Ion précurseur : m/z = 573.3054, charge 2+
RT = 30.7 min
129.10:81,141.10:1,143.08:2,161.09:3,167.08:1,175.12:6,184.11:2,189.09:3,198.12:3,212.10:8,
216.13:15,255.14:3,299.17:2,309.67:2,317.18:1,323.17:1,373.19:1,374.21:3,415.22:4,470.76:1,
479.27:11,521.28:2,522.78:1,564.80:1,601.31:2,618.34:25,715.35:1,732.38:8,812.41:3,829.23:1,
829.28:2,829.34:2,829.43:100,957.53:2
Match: TSKPNPFGAAR, 99%
Mods: none
Formula: C50H80N16O15
Monoisotopic mass: 1144.5989 Da
Precursor error: -2.3 ppm
Explained intensity: 36%
Bonds covered: 9 of 10
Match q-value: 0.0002
Protein: CCHC-type domain-containing protein (Mp_1g02250, A0AAF6AKN3)
Protein's organism: Marchantia polymorpha
Assignments:
129.10:81 "unassigned",141.10:1 "unassigned",143.08:2 "int. AA",161.09:3 "a2",167.08:1 "unassigned",175.12:6 "y1",184.11:2 "int. PN-CO",189.09:3 "b2",198.12:3 "int. SK-H2O",212.10:8 "int. PN",
216.13:15 "int. SK",255.14:3 "unassigned",299.17:2 "b3-H2O",309.67:2 "y6^2",317.18:1 "b3",323.17:1 "unassigned",373.19:1 "int. PFGA",374.21:3 "y4",415.22:4 "b8^2",470.76:1 "y9-NH3^2",
479.27:11 "y9^2",521.28:2 "y5",522.78:1 "y10^2",564.80:1 "p-NH3^2",601.31:2 "y6-NH3",618.34:25 "y6",715.35:1 "y7-NH3",732.38:8 "y7",812.41:3 "unassigned",829.23:1 "unassigned",
829.28:2 "unassigned",829.34:2 "unassigned",829.43:100 "unassigned",957.53:2 "y9"

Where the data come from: This sample is of Marchantia polymorpha origin. The digest was prepared with trypsin. The peptide ions were fragmented by HCD; the mass spectrometer was Orbitrap Exploris 480.